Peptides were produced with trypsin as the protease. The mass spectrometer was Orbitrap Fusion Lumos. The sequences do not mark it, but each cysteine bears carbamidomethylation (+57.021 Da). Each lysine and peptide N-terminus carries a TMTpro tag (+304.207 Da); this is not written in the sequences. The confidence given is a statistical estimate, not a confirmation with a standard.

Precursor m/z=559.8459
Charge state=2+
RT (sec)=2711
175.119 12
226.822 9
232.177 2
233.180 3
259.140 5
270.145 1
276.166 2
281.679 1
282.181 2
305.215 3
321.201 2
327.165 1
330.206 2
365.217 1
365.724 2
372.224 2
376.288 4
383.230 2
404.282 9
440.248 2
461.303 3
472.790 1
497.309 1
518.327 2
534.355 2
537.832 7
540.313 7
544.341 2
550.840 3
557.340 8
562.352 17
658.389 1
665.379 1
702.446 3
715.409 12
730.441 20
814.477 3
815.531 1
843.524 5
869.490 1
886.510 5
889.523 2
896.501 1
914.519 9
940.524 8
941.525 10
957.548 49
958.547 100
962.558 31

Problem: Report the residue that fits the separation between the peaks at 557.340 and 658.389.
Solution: Spacing 101.049 -> threonine (T), residue mass 101.048.

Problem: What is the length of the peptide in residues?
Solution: Its length is 8 residues.

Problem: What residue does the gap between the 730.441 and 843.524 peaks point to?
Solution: They sit 113.083 apart, and that matches leucine or isoleucine (L/I) (residue mass 113.084).

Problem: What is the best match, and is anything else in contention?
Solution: VGTPAITR [0.99]

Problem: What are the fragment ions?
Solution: 175.12 y1, 259.14 y2-NH3, 270.15 int TPA, 276.17 y2, 282.18 int PAI, 305.22 whole tag, 327.17 int GTPA, 372.22 y3-NH3, 376.29 a1, 383.23 int TPAI, 404.28 b1, 461.30 b2, 534.36 a3, 540.31 y5-NH3, 544.34 b3-H2O, 550.84 precursor-H2O^2+, 557.34 y5, 562.35 b3, 658.39 y6, 702.45 a5, 715.41 y7, 730.44 b5, 815.53 a6, 843.52 b6

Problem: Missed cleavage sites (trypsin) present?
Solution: No missed sites.

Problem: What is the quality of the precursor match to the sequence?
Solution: The theoretical m/z is 559.8463, which gives an error of -0.7 ppm.

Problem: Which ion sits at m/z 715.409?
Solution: The ion at m/z 715.409 is y7, corresponding to the last 7 residues (GTPAITR), charge 1+.

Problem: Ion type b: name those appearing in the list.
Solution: b1, b2, b3, b5 and b6.